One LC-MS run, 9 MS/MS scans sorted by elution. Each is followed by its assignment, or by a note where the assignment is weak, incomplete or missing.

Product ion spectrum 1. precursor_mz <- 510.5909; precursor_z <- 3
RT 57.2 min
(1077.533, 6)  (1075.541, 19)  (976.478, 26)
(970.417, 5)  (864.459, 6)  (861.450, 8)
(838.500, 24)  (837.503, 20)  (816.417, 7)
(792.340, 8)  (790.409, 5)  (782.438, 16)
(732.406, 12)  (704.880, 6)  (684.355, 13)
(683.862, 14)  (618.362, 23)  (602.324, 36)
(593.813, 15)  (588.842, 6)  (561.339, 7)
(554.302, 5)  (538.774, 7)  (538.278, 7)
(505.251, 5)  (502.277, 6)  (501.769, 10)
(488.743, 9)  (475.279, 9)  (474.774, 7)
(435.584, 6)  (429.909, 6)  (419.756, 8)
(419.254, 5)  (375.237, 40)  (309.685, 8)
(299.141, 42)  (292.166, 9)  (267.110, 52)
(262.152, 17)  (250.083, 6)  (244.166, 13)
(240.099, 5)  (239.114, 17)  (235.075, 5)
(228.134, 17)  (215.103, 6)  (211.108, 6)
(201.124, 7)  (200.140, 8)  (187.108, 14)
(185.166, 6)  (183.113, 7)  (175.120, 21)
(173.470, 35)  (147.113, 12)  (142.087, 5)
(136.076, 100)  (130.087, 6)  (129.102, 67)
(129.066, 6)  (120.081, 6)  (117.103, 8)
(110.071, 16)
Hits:
- YYKVDENGK(+58.01)ISR, probability 75%
Fragment annotation:
ion	m/z
Imm-Y	136.076
y1	175.120
IS-H2O internal	183.113
VD-CO internal	187.108
IS internal	201.124
VD internal	215.103
y2	262.152
YK internal	292.166
a2	299.141
y5 2+	309.685
y3	375.237
y8 2+	488.743
y9 2+	538.278
b4	554.302
y4	561.339
y10-NH3 2+	593.813
y10 2+	602.324
y5	618.362
y11 2+	683.862
y6	732.406
y7	861.450
y8	976.478
y9	1075.541

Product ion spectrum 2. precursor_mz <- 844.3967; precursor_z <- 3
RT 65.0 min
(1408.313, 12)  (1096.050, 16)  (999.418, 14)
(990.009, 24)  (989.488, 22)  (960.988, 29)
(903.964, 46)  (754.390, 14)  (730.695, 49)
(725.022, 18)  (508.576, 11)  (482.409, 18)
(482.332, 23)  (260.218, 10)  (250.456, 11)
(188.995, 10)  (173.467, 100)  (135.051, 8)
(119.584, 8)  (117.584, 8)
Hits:
- EPDPN(+0.98)GGGPTTASGPPAAAEEAQRPR, probability 60%
Fragment annotation:
ion	m/z
y15 2+	754.390
y18 2+	903.964
y20 2+	960.988
y21 2+	989.488

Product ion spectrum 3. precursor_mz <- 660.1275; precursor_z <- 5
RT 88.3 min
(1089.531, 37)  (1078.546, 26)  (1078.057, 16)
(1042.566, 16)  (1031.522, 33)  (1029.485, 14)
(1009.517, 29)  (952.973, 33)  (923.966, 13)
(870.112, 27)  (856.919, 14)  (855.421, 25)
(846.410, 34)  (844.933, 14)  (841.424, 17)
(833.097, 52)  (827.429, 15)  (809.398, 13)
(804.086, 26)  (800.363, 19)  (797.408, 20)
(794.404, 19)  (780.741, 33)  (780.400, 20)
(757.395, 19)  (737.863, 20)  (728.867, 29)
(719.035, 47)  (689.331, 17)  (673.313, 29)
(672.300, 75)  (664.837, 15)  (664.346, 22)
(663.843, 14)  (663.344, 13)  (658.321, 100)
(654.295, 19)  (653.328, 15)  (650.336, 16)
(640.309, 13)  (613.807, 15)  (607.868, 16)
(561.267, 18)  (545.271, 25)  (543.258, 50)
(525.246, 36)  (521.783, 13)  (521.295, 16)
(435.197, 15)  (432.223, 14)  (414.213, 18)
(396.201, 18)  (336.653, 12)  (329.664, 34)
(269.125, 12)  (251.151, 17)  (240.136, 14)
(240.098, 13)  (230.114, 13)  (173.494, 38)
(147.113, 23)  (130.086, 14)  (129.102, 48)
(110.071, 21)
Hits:
- ERQEEQSAAIHISETLEQK(+58.01)PHFESSTVK, probability 40%
Fragment annotation:
ion	m/z
Imm-H	110.071
y1-H2O	129.102
y1-NH3	130.086
y1	147.113
SAA internal	230.114
IH internal	251.151
b2-NH3	269.125
b5 2+	336.653
b3-H2O	396.201
b3	414.213
b7-H2O 2+	435.197
y5	521.295
b4-H2O	525.246
b4	543.258
b11 2+	640.309
y6	650.336
b5-H2O	654.295
y11-H2O 2+	664.346
y11-NH3 2+	664.837
b5	672.300
y18 3+	719.035
y12-H2O 2+	728.867
y12 2+	737.863
y20 3+	780.400
y20 3+ isotope	780.741
y13 2+	794.404
y7	797.408
b6	800.363
y21 3+	804.086
y22 3+	833.097
y14 2+	844.933
b15-H2O 2+	846.410
b15 2+	855.421
y16 2+	952.973
y17 2+	1009.517
y9	1031.522
y18 2+	1078.057

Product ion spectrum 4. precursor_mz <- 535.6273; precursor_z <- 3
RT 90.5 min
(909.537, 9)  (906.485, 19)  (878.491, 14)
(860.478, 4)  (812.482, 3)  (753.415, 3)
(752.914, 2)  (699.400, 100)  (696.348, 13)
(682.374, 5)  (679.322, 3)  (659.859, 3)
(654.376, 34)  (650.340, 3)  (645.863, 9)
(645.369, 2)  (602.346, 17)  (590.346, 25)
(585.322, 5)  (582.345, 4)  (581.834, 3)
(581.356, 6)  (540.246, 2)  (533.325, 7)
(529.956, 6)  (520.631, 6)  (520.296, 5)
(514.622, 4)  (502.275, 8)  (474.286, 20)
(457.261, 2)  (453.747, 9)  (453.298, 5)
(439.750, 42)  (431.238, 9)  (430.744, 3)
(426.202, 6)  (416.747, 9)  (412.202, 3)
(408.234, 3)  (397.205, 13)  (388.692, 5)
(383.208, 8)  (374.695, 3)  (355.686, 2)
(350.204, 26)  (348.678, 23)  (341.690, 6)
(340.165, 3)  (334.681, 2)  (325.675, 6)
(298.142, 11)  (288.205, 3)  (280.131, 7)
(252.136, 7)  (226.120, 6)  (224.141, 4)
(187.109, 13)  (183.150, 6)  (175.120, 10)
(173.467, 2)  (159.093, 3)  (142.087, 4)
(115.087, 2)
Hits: no confident match

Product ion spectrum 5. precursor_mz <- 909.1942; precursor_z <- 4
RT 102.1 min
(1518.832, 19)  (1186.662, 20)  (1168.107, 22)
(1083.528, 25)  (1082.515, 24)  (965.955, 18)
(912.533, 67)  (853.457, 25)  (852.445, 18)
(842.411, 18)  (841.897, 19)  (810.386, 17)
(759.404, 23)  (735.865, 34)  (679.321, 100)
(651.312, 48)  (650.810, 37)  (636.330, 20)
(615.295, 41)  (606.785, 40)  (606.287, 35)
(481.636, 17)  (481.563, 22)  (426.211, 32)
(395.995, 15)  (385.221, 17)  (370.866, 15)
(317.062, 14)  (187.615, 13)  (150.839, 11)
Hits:
- RVEHNQSYSQAGITETEWTSGSSK(+58.01)GGPLQALTR, probability 35%
Fragment annotation:
ion	m/z
b3	385.221
b7 2+	426.211
b10-H2O 2+	606.287
b10-NH3 2+	606.785
b10 2+	615.295
b5	636.330
b11 2+	650.810
b11 2+ isotope	651.312
b12 2+	679.321
b13 2+	735.865
y15 2+	759.404
b15-H2O 2+	841.897
y16 2+	852.445
y9	912.533
b17 2+	965.955
b30 3+	1082.515

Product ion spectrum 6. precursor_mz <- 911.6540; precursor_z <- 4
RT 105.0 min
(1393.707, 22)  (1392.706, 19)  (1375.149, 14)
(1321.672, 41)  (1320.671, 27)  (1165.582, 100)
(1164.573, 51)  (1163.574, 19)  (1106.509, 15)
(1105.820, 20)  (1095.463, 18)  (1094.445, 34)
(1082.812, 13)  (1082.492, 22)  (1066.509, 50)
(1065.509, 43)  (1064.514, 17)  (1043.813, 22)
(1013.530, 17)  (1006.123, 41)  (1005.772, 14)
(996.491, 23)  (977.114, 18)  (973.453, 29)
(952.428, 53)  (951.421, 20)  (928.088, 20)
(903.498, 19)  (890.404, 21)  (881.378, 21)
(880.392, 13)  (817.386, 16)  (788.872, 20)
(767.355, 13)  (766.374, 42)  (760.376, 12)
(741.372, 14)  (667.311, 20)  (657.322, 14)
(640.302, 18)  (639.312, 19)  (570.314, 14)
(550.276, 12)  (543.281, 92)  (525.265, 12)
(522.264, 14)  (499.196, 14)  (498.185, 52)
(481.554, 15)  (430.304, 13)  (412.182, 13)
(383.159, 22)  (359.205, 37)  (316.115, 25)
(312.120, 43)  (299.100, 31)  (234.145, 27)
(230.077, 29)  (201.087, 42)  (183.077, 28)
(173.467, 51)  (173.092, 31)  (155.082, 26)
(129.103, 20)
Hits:
- EAEADLSFDSYHSTQTDLGPSLGKPGETS(+79.97)PPDSK, probability 50%
- EAEADLSFDSYHSTQTDLGPSLGKPGET(+79.97)SPPDSK, probability 5%
Too few site-determining ions to place the modification firmly.
Fragment annotation, assuming the first:
ion	m/z
y1-H2O	129.103
a2	173.092
b2-H2O	183.077
b2	201.087
y2	234.145
b3-H2O	312.120
EAD internal	316.115
b4-H2O	383.159
b5-H2O	498.185
y9 2+	499.196
y5-H2O	525.265
y5	543.281
y15 2+	788.872
y16 2+	817.386
y19-NH3 2+	973.453
y28 3+	1005.772
y10	1094.445

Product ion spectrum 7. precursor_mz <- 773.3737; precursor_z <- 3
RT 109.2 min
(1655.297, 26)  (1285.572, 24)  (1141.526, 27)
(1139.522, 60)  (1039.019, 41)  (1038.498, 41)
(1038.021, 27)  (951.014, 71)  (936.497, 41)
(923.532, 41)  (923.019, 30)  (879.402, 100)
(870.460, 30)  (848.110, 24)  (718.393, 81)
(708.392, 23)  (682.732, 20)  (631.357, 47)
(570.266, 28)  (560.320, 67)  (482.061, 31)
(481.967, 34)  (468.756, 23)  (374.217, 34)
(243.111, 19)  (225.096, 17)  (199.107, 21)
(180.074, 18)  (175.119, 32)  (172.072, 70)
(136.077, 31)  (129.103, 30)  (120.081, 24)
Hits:
- GNAPVQVHFLDPYC(+58.01)SASVAGAR selected as M+1, probability 90%
Calculated mass: 2316.0957 Da; Residues the ladder does not order: G1-N2, P4-D11, P12-Y13, S17-V18, A19-A21
Fragment annotation:
ion	m/z
Imm-F	120.081
Imm-Y	136.077
b2	172.072
y1	175.119
b3-H2O	225.096
b3	243.111
y4	374.217
y6	560.320
y11 2+	570.266
y7	631.357
PVQVHF internal	708.392
y8	718.393
y9	879.402
y19 2+	1038.021
y11	1139.522

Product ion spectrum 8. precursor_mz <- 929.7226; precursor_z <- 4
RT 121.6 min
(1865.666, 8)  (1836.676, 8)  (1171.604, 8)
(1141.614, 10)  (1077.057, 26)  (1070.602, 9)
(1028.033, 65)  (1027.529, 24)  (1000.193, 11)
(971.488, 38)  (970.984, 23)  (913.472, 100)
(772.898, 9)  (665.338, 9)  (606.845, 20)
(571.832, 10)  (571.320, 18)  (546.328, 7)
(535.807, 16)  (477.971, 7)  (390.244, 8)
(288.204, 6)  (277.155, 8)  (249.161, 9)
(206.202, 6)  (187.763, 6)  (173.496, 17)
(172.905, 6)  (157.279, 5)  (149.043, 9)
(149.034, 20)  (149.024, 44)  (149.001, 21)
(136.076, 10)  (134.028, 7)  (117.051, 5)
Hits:
- LYLVRPEQAAAC(+58.01)STVLDPNVLVTC(+58.01)NRPEQEIR selected as M+2, probability 90%
Calculated mass: 3712.8553 Da; Residues the ladder does not order: L1-Y2, V4-A9, C12-T14, P18-E30, I31-R32
Fragment annotation:
ion	m/z
Imm-Y	136.076
a2	249.161
b2	277.155
y2	288.204
b3	390.244
b9 2+	535.807
b10 2+	571.320
b11 2+	606.845
y15 2+	913.472
y16 2+	970.984
y16 2+ isotope	971.488
y17 2+	1027.529
y17 2+ isotope	1028.033
b9	1070.602
y18 2+	1077.057

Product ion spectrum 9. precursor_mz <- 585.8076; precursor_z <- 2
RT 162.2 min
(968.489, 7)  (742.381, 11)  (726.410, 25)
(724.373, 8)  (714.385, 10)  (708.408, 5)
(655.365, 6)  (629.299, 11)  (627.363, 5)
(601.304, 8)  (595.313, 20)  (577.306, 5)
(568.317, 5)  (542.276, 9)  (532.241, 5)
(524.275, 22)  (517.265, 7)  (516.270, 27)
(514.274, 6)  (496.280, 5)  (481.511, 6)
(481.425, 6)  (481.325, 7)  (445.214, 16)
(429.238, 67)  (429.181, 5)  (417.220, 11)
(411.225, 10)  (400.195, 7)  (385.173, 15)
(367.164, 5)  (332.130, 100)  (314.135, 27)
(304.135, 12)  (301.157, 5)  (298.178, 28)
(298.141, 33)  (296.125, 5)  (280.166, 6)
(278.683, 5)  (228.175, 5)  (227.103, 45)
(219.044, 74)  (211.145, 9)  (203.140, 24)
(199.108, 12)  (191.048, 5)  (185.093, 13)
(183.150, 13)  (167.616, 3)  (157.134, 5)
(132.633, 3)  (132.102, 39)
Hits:
- C(+58.01)GLLPISPEAL, probability 99%
Calculated mass: 1169.6002 Da; Precursor mass error: +0.4 ppm; Residues the ladder does not order: C1-G2, P8-E9
Fragment annotation:
ion	m/z
y1	132.102
LP-CO internal	183.150
SP internal	185.093
a2	191.048
PE-CO internal	199.108
y2	203.140
LP internal	211.145
b2	219.044
PE internal	227.103
PIS-H2O internal	280.166
SPE-H2O internal	296.125
PEA internal	298.141
PIS internal	298.178
a3	304.135
SPE internal	314.135
b3	332.130
SPEA internal	385.173
y4-H2O	411.225
a4	417.220
y4	429.238
b4	445.214
a5	514.274
y5	516.270
PISPE internal	524.275
b5	542.276
p-NH3 2+	577.306
PISPEA internal	595.313
y7-H2O	708.408
a7	714.385
b7-H2O	724.373
y7	726.410
b7	742.381
b9	968.489

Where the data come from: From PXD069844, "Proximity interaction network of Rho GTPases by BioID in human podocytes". The sample material stems from Homo sapiens. The sample: material: immortalized podocytes, streptavidin pulldown; treatment: BioID bait Rac1; genotype: wild type. The proteins were cleaved with trypsin. Instrument for these spectra: Orbitrap Fusion.